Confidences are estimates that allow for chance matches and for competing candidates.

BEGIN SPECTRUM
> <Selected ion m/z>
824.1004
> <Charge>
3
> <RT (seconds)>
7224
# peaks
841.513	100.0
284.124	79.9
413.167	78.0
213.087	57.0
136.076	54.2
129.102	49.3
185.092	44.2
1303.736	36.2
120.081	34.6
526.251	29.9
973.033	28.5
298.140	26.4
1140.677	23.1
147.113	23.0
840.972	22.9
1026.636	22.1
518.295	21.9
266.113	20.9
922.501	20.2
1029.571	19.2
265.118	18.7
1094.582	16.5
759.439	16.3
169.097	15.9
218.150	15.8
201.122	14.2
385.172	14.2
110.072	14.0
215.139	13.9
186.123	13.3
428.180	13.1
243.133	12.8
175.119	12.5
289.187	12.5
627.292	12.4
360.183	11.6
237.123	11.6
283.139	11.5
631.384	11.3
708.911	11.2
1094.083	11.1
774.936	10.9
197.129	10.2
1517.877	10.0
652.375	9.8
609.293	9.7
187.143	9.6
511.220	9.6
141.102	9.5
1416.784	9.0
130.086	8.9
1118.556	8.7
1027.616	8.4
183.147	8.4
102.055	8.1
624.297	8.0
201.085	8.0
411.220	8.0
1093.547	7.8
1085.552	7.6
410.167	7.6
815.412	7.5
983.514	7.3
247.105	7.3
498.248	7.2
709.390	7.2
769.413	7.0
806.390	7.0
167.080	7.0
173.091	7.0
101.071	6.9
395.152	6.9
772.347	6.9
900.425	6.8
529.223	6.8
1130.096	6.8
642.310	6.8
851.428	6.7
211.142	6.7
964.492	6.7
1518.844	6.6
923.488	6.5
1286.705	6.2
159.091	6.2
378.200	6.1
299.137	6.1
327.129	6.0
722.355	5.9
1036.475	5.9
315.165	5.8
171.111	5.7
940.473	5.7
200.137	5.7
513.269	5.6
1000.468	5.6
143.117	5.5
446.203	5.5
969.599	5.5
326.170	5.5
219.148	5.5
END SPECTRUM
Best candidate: DPAELTYYTLYNGKPLLGTAAAK
Confidence: confident, 99%
Mods: none | Elemental formula: C114H176N26O35 | Calculated monoisotopic mass: 2469.2791 Da | Measured neutral mass: 2469.279 Da | Residues whose order the peaks leave open: D1-P2, P15-L16, G18-A20
Peak assignments: 147.113 y1, 218.150 y2, 289.187 y3, 518.295 y6, 631.384 y7, 841.513 y9, 969.599 y10, 1026.636 y11, 1140.677 y12, 1303.736 y13, 652.375 y13²⁺, 708.911 y14²⁺, 1517.877 y15, 759.439 y15²⁺, 840.972 y16²⁺, 922.501 y17²⁺, 973.033 y18²⁺, 1029.571 y19²⁺, 1094.083 y20²⁺, 213.087 b2, 284.124 b3, 413.167 b4, 526.251 b5, 627.292 b6, 129.102 y1-H2O, 130.086 y1-NH3, 200.137 y2-H2O, 201.122 y2-NH3, 1286.705 y13-NH3, 266.113 b3-H2O, 395.152 b4-H2O, 609.293 b6-H2O, 772.347 b7-H2O, 1036.475 b9-H2O, 806.390 b14-H2O²⁺, 1118.556 b21-NH3²⁺, 185.092 a2, 385.172 a4, 141.102 int(PA-CO), 143.117 int(LG-CO), 169.097 int(PA), 171.111 int(LG), 173.091 int(TA), 183.147 int(PL-CO), 186.123 int(GK), 187.143 int(LT-CO), 197.129 int(LT-H2O), 201.085 int(AE), 211.142 int(PL), 215.139 int(LT), 237.123 int(TY-CO), 243.133 int(EL), 247.105 int(TY-H2O), 265.118 int(TY), 298.140 int(PAE), 315.165 int(TAAA), 378.200 int(LTY), 428.180 int(TYY), 102.055 imm(E), 136.076 imm(Y), 1094.582 y20²⁺ isotope

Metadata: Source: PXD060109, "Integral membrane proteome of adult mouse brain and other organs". Species sampled: Mus musculus. Sample details: genotype: wild type; material: forebrain; extract: integral membrane fraction (carbonate-extracted); time: adult. Enzyme used for proteolysis: trypsin.